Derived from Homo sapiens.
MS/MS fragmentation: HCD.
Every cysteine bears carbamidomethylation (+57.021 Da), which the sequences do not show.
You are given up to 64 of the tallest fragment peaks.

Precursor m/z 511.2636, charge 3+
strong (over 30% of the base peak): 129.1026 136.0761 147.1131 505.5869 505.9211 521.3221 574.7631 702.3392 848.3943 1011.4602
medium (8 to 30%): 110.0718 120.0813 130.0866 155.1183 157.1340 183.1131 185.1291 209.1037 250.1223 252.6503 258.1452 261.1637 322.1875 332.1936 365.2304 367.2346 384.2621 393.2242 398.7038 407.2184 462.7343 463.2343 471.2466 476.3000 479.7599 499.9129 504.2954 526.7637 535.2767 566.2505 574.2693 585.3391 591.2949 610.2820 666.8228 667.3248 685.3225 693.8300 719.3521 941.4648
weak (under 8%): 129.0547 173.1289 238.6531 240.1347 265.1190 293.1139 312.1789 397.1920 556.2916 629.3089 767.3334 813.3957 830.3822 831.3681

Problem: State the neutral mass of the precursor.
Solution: M = (m/z − 1.00728) × 3 = 1530.769 Da.

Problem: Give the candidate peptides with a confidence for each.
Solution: KAIAHYEQQMGQK, 0.99

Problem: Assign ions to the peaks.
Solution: 110.0718 = Imm-H | 129.1026 = y1-H2O | 130.0866 = y1-NH3 | 136.0761 = Imm-Y | 147.1131 = y1 | 157.1340 = int AI-CO | 183.1131 = b2-NH3 | 185.1291 = int AI | 209.1037 = int AH | 252.6503 = b5-NH3++ | 258.1452 = y2-NH3 | 261.1637 = b5++ | 265.1190 = int YE-CO | 293.1139 = int YE | 322.1875 = int IAH | 332.1936 = y3 | 367.2346 = b4-NH3 | 384.2621 = b4 | 393.2242 = int AIAH | 398.7038 = b7-NH3++ | 407.2184 = b7++ | 462.7343 = b8-NH3++ | 463.2343 = y4 | 471.2466 = b8++ | 504.2954 = b5-NH3 | 505.5869 = p-NH3+++ | 505.9211 = p-NH3+++ iso1 | 521.3221 = b5 | 526.7637 = b9-NH3++ | 535.2767 = b9++ | 566.2505 = y9-NH3++ | 574.2693 = y5-NH3 | 574.7631 = y9++ | 591.2949 = y5 | 610.2820 = y10++ | 629.3089 = b11++ | 666.8228 = y11++ | 667.3248 = y11++ iso1 | 693.8300 = y12-NH3++ | 702.3392 = y12++ | 719.3521 = y6 | 830.3822 = y7-H2O | 831.3681 = y7-NH3 | 848.3943 = y7 | 1011.4602 = y8

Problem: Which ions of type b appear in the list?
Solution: b4, b5, b7, b8, b9 and b11.